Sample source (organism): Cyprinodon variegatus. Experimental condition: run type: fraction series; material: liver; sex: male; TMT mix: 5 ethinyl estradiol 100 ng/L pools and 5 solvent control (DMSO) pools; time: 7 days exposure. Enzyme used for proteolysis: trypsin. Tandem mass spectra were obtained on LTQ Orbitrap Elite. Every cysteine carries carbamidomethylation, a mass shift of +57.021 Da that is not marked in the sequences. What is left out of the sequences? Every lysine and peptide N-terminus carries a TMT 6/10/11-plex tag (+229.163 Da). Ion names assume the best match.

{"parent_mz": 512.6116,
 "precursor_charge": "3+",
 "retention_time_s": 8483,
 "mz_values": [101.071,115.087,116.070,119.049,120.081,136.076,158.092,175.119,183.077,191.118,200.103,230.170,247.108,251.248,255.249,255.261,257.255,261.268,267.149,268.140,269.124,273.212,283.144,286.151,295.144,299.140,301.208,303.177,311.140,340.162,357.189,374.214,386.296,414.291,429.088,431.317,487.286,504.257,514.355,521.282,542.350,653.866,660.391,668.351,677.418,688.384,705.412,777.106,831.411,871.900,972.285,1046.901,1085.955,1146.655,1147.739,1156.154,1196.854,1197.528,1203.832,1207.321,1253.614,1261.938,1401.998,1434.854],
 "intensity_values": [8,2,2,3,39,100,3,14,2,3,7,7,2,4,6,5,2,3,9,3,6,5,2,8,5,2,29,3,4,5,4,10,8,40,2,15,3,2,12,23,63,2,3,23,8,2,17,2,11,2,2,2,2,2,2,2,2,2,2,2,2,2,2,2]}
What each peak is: 175.119 y1, 303.177 y2, 374.214 y3, 521.282 y4, 668.351 y5, 831.411 y6, 301.208 b1, 414.291 b2, 542.350 b3, 705.412 b4, 158.092 y1-NH3, 286.151 y2-NH3, 357.189 y3-NH3, 504.257 y4-NH3, 688.384 b4-NH3, 273.212 a1, 386.296 a2, 514.355 a3, 677.418 a4, 200.103 internal-AQ, 267.149 internal-FF-CO, 283.144 internal-YF-CO, 295.144 internal-FF, 311.140 internal-YF, 101.071 Imm-Q, 120.081 Imm-F, 136.076 Imm-Y, 230.170 tag ion
Ranked matches:
  ALQYYFFAQR	99%
Modifications: only the fixed ones
Molecular formula: C72[13C]4H107N16[15N]O17
Order not shown by the fragments: none